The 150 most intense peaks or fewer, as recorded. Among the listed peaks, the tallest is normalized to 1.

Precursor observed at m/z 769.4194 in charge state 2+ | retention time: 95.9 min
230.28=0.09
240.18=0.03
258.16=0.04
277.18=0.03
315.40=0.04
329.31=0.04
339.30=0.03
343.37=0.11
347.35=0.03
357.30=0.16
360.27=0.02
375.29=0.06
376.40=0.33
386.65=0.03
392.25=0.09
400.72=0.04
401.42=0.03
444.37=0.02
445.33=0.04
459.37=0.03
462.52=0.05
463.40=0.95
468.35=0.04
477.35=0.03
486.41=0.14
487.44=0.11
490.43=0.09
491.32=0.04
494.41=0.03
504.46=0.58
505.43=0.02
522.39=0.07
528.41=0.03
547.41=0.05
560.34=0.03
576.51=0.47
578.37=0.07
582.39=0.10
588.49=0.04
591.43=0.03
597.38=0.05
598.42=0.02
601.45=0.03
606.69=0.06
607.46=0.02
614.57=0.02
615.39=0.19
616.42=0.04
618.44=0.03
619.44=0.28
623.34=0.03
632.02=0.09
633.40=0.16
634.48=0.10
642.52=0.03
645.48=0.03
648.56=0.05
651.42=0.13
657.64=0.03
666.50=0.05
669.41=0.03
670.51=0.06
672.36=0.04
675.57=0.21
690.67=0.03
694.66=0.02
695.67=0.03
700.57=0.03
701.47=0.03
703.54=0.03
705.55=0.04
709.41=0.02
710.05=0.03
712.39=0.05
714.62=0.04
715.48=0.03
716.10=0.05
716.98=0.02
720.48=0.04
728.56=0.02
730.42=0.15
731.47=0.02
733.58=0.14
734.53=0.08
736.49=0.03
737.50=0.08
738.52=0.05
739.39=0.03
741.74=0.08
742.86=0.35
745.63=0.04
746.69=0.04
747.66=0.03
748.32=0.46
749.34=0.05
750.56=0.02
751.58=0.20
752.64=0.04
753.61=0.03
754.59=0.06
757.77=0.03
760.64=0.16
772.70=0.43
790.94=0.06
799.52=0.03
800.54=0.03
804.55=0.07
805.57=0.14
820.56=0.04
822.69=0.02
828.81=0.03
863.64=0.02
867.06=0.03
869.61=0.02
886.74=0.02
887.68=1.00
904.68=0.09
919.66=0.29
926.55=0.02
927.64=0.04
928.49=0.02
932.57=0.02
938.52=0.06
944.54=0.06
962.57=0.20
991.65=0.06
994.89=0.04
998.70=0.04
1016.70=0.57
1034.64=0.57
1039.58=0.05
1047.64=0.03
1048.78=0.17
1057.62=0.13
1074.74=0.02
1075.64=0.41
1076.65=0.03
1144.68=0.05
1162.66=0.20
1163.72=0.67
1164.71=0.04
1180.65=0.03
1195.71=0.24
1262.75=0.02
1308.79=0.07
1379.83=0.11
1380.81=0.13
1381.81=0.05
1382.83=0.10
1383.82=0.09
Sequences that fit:
#1 TSSVFEDPVISK[TMT6plex]: firm, 99%
Theoretical neutral mass: 1536.8238 Da
Error: +0.3 ppm
Matched intensity: 49%
Species: Homo sapiens
Annotation: y6 at 887.68; y2 at 463.40; y8 at 1163.72; b5-H2O at 504.46; y7 at 1016.70; y3 at 576.51; y5 at 772.70; b10 at 1075.64; y1 at 376.40; y4 at 675.57; b11 at 1162.66; b9 at 962.57; b4-H2O at 357.30; precursor-H2O(2+) at 760.64; b6-H2O at 633.40; b6 at 651.42; b10-H2O at 1057.62; y8(2+) at 582.39; y9(2+) at 632.02; b5 at 522.39; y5-H2O at 754.59; b4 at 375.29; b9-H2O at 944.54; b11-H2O at 1144.68; b3-H2O at 258.16; y7-H2O at 998.70; y8 isotope at 1164.71; b10 isotope at 1076.65; a5 at 494.41; a4 at 347.35; b5-H2O isotope at 505.43; y6-H2O at 869.61; y9 at 1262.75

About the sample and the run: Sample species: Homo sapiens. The sample: run type: fraction series; strain: Jurkat; material: cells; health: T-cell acute lymphoblastic leukemia cell line; time: 4 hours; tmt channels: vehicle (DMSO) x3, ALV1 1 µM, ALV2 1 µM; fraction: 15. Enzyme used for proteolysis: trypsin. The peptide ions were fragmented by CID; the mass spectrometer was Orbitrap Fusion Lumos. MS2 resolution: low (0.5 m/z tolerance).